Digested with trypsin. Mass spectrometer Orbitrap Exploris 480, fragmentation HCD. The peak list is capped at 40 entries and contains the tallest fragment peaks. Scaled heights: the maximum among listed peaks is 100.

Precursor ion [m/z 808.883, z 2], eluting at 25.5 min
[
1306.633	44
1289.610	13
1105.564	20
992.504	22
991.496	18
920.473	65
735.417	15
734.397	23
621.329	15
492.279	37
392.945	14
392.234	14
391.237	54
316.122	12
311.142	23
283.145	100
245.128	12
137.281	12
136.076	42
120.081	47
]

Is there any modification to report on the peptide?
No modification to report.

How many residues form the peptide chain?
14 residues.

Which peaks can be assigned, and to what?
391.24  y3
492.28  y4
621.33  y5
734.40  y6
920.47  y8
991.50  y9
1105.56  y10
1306.63  y12
311.14  b2
1289.61  y12-NH3
283.15  a2
245.13  int PF
120.08  immonium F
136.08  immonium Y

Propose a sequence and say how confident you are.
#1 FYSNNAGELETPFK (99%)

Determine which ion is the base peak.
Ion a2 is the peak at m/z 283.145: the first 2 residues (FY), charge 1+, minus CO.